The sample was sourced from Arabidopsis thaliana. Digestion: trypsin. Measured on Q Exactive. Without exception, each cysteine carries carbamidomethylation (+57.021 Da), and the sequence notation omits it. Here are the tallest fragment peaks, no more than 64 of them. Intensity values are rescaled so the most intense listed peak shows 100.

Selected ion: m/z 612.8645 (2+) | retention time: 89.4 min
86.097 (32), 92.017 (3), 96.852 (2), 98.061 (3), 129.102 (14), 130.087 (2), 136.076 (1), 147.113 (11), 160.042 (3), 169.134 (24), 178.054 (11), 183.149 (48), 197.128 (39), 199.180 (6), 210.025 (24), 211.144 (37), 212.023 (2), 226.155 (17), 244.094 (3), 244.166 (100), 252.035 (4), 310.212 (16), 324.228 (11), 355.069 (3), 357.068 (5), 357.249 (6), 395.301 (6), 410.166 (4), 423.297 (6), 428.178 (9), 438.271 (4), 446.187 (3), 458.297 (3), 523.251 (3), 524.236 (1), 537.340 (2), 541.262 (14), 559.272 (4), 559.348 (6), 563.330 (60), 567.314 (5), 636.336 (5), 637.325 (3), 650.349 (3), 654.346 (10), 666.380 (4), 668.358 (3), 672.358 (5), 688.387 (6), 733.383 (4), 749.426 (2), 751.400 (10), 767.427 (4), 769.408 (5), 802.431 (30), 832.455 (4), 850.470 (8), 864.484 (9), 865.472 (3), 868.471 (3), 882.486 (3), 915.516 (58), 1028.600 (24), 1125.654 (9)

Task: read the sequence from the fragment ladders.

In neutral form, the 2+ precursor at m/z 612.8645 has a mass of 1223.714 Da.

y ions: C-terminus first, starting mass water plus a proton (19.018):
y1 147.113: +128.095 = K
y2 244.166: +97.053 = P
y3 357.249: +113.083 = L/I
y4 458.297: +101.048 = T
y5 559.348: +101.051 = T
y6 688.387: +129.039 = E
y7 802.431: +114.044 = N
y8 915.516: +113.085 = L/I
y9 1028.600: +113.084 = L/I
y10 1125.654: +97.054 = P
Whole peptide (MH+) minus the last y ion: 99.07 = V

b ladder as read from the N-terminus, with a proton (1.007) as the base:
b2 197.128: +196.121 = a gap consistent with P + V
b3 310.212: +113.084 = L/I
b4 423.297: +113.085 = L/I
b5 537.340: +114.043 = N
b6 666.380: +129.040 = E
b7 767.427: +101.047 = T
b8 868.471: +101.044 = T
Between the last b ion and the whole peptide (MH+ - H2O): 338.24 = residues left unassigned

So the match is VPIINETTIPK, and its mass works out to 1223.713 Da. The steps do not tell L from I, so the letters chosen there are not shown by the ladders.

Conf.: 0.99
Identified fragments:
86.097,imm L/I
129.102,y_1-H2O
130.087,y_1-NH3
147.113,y_1
169.134,a_2
183.149,internal-PI-CO
197.128,b_2
211.144,internal-PI
226.155,y_2-H2O
244.094,internal-NE
244.166,y_2
310.212,b_3
324.228,internal-PII
357.249,y_3
395.301,a_4
423.297,b_4
438.271,internal-PIIN
446.187,internal-NETT
458.297,y_4
537.340,b_5
559.348,y_5
563.330,y_10++
567.314,internal-PIINE
666.380,b_6
668.358,internal-PIINET
688.387,y_6
749.426,b_7-H2O
767.427,b_7
802.431,y_7
850.470,b_8-H2O
868.471,b_8
915.516,y_8
1028.600,y_9
1125.654,y_10